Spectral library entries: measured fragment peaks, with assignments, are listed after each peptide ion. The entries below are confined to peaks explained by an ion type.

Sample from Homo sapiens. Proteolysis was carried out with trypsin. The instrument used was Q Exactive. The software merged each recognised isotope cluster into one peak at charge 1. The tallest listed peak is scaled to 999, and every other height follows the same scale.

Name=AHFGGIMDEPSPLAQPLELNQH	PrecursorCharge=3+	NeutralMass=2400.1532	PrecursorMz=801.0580
# m/z,rel_int,Ion
156.076,74,y1
157.096,26,int. PS-CO
167.081,15,int. PS-H2O
183.149,126,int. PL-CO
185.091,18,int. PS
209.103,61,b2
211.143,138,int. PL
243.132,13,int. LE
267.107,34,y2-NH3
282.180,58,int. PLA
284.134,18,y2
340.185,51,int. PLE
356.170,59,b3
381.151,12,y3-NH3
395.227,16,int. PSPL
398.176,71,y3
410.238,108,int. PLAQ
453.271,14,int. PLEL
466.265,12,int. PSPLA
470.220,12,b5
511.262,95,y4
555.304,17,a6
583.298,89,b6
594.321,26,int. PSPLAQ
620.274,68,b12²⁺
621.827,30,y11-NH3²⁺
640.299,92,y5
676.817,45,b13²⁺
714.340,84,b7
753.385,41,y6
829.366,151,b8
833.414,65,y7-NH3
850.438,999,y7
930.413,50,a9
958.403,394,b9
960.485,43,y8-H2O
961.469,177,y8-NH3
978.504,13,y8
979.502,14,y8 M+1
1014.488,13,y19-H2O²⁺
1049.533,129,y9
1124.476,217,b11-H2O
1142.488,292,b11
1221.539,57,b12-H2O
1259.669,261,y11
1352.622,80,b13
1423.662,95,b14
1551.726,110,b15
Chance of being right: 99%

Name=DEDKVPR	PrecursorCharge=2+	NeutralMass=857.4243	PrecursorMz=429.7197
# m/z,rel_int,Ion
158.092,75,y1-NH3
175.118,309,y1
217.081,466,a2
244.130,55,int. DK
245.076,159,b2
250.171,68,y4²⁺
255.145,93,y2-NH3
272.171,703,y2
371.240,581,y3
372.204,54,y6²⁺
420.712,102,p-H2O²⁺
499.334,489,y4
587.262,55,b5
614.362,999,y5
725.394,433,y6-H2O
743.407,61,y6
Chance of being right: 99%